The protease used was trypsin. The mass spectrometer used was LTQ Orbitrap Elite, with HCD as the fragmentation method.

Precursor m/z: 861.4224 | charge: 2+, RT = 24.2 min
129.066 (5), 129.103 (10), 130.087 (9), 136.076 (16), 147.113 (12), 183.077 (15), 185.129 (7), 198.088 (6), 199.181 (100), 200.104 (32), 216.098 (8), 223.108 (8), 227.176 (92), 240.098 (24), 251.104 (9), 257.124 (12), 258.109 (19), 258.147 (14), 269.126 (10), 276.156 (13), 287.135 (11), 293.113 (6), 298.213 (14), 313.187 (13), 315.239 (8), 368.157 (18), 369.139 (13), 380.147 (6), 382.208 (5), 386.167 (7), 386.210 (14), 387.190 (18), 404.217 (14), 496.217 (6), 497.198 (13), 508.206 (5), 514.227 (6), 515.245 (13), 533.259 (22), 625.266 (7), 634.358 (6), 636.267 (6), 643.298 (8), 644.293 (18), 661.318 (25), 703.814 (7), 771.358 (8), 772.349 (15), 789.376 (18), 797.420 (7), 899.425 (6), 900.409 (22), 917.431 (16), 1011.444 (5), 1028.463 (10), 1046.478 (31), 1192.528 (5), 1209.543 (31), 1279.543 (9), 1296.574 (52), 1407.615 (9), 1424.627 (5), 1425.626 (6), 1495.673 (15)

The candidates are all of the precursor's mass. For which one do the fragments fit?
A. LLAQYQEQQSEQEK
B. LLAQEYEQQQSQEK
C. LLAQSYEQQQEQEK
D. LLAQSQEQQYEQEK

C: LLAQSYEQQQEQEK. Matched b and y fragment ions: 9 for A, 8 for B, 14 for C and 10 for D.

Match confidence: 0.99
Peak identities:
147.11  y1 +K
276.16  y2 +E
404.22  y3 +Q
533.26  y4 +E
661.32  y5 +Q
789.38  y6 +Q
917.43  y7 +Q
1046.48  y8 +E
1209.54  y9 +Y
1296.57  y10 +S
1424.63  y11 +Q
1495.67  y12 +A
227.18  b2 +LL
298.21  b3 +A
129.10  y1-H2O
130.09  y1-NH3
258.15  y2-H2O
387.19  y3-NH3
515.25  y4-H2O
644.29  y5-NH3
771.36  y6-H2O
772.35  y6-NH3
899.43  y7-H2O
900.41  y7-NH3
1028.46  y8-H2O
1279.54  y10-NH3
1407.62  y11-NH3
703.81  y11-H2O^2
199.18  a2
185.13  LA internal
198.09  QS-H2O internal
200.10  AQ internal
216.10  QS internal
223.11  SY-CO internal
240.10  EQ-H2O internal
251.10  SY internal
257.12  QQ internal
258.11  EQ internal
269.13  AQS-H2O internal
287.14  AQS internal
293.11  YE internal
313.19  LAQ internal
368.16  EQQ-H2O internal
380.15  SYE internal
386.17  EQQ internal
508.21  QSYE internal
514.23  EQQQ internal
136.08  imm. Y
1425.63  y11 M+1